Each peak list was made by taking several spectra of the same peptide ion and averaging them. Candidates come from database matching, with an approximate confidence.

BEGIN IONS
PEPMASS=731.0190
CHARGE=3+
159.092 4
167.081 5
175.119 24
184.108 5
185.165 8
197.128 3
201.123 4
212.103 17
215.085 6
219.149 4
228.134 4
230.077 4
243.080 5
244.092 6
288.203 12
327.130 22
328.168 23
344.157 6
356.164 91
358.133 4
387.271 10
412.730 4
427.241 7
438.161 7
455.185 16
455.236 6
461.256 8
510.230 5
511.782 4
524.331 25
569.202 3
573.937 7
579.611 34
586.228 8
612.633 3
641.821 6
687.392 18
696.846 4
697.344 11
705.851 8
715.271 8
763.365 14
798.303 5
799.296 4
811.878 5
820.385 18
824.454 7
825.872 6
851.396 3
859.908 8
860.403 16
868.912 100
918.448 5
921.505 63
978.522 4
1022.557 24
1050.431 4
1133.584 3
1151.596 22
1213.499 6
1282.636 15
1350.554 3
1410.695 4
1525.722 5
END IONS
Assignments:
y1 175.119
y2 288.203
y3 387.271
y4 524.331
y5 687.392
y6 824.454
y6++ 412.730
y7 921.505
y7++ 461.256
y8 1022.557
y8++ 511.782
y9 1151.596
y10 1282.636
y10++ 641.821
y11 1410.695
y11++ 705.851
y12 1525.722
y12++ 763.365
y13++ 820.385
y14++ 868.912
y15++ 918.448
y15+++ 612.633
b2 243.080
b3 356.164
b4 455.236
y9-H2O 1133.584
y11-H2O++ 696.846
y11-NH3++ 697.344
y13-NH3++ 811.878
y14-H2O++ 859.908
y14-NH3++ 860.403
a2 215.085
a3 328.168
a4 427.241
internal PN-CO 184.108
internal VP 197.128
internal PN 212.103
internal ND 230.077
internal DQ 244.092
internal PND 327.130
internal NDQ 358.133
internal PNDQ 455.185
internal PNDQM 586.228
internal PNDQME 715.271
Peptide call: C[Pyro-carbamidomethyl]VIVPNDQMETPHYHVLR, probability 0.99
Modifications: cyclised carbamidomethylation on C1 | Cleavages seen: 16 of 17 | Protein match: Ribonuclease E (rne, P21513) | Residues: 471-488 | Order not shown by the fragments: C1-V2

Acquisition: The specimen is from Escherichia coli. Fragmentation by HCD.